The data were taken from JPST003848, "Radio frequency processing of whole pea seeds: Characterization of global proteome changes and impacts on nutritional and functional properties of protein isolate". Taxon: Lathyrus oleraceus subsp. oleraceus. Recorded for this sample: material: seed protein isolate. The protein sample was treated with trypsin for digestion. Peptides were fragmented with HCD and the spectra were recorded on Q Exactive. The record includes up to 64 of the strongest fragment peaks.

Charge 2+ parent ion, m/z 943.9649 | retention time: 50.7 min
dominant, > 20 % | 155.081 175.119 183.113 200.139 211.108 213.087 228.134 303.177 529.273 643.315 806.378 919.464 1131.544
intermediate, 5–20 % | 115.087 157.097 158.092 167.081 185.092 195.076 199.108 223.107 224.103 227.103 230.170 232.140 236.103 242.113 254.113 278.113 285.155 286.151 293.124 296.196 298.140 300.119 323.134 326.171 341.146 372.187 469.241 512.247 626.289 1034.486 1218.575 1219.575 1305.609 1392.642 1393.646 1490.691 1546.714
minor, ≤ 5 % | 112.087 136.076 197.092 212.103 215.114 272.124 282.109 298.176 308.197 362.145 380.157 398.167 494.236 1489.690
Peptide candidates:
#1 LNIGPSSSPDIYNPEAGR, 99%
Error: -0.9 ppm; Measured neutral mass: 1885.915 Da
Identified fragments: 175.119 (y1), 232.140 (y2), 303.177 (y3), 529.273 (y5), 643.315 (y6), 806.378 (y7), 919.464 (y8), 1034.486 (y9), 1131.544 (y10), 1218.575 (y11), 1305.609 (y12), 1392.642 (y13), 1489.690 (y14), 1546.714 (y15), 228.134 (b2), 158.092 (y1-NH3), 215.114 (y2-NH3), 286.151 (y3-NH3), 512.247 (y5-NH3), 626.289 (y6-NH3), 211.108 (b2-NH3), 200.139 (a2), 155.081 (int. GP), 157.097 (int. PS-CO), 167.081 (int. PS-H2O), 185.092 (int. PS), 199.108 (int. PE-CO), 212.103 (int. NP), 213.087 (int. PD), 224.103 (int. GPS-H2O), 227.103 (int. PE), 242.113 (int. GPS), 254.113 (int. PSS-H2O), 272.124 (int. PSS), 278.113 (int. YN), 282.109 (int. SPD-H2O), 285.155 (int. NIG), 298.140 (int. PEA), 300.119 (int. SPD), 323.134 (int. NPE-H2O), 326.171 (int. PDI), 341.146 (int. NPE), 112.087 (R-NH3 immonium), 136.076 (Y immonium), 1219.575 (y11 iso1), 1393.646 (y13 iso1)